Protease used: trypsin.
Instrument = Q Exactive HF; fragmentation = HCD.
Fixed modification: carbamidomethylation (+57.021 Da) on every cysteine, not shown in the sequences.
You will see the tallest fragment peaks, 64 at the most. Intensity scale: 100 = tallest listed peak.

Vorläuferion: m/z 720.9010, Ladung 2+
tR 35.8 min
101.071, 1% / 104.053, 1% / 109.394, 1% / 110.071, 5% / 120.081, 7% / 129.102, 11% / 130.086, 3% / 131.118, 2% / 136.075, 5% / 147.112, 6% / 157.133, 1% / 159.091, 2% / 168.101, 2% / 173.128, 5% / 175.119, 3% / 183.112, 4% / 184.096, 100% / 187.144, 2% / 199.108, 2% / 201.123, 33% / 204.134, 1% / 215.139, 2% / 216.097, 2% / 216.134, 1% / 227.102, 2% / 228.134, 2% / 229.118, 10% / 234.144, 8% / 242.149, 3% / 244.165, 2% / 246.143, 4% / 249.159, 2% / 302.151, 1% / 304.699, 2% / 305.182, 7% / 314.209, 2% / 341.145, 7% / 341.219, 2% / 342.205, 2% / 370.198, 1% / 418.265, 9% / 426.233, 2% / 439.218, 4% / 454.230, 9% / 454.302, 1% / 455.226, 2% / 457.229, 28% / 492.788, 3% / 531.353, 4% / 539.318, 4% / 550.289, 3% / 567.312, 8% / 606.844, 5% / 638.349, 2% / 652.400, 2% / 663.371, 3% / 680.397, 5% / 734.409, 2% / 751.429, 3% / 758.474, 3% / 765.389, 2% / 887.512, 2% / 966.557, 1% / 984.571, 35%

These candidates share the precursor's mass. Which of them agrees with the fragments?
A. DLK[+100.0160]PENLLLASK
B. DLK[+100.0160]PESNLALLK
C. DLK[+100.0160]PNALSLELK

A (DLK[+100.0160]PENLLLASK). b and y ions with a match: 12 for A, 8 for B and 7 for C.

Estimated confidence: 99%
Fragment ions: 129.102 = y1-H2O | 130.086 = y1-NH3 | 147.112 = y1 | 199.108 = int. PE-CO | 201.123 = a2 | 216.134 = y2-H2O | 227.102 = int. PE | 228.134 = int. NL | 229.118 = b2 | 234.144 = y2 | 305.182 = y3 | 314.209 = y6-NH3^2 | 341.145 = int. PEN | 341.219 = int. NLL | 418.265 = y4 | 439.218 = b3-H2O | 454.230 = int. PENL | 454.302 = int. NLLL | 457.229 = b3 | 492.788 = y9^2 | 531.353 = y5 | 567.312 = int. PENLL | 606.844 = y10^2 | 680.397 = int. PENLLL | 758.474 = y7 | 887.512 = y8 | 966.557 = y9-H2O | 984.571 = y9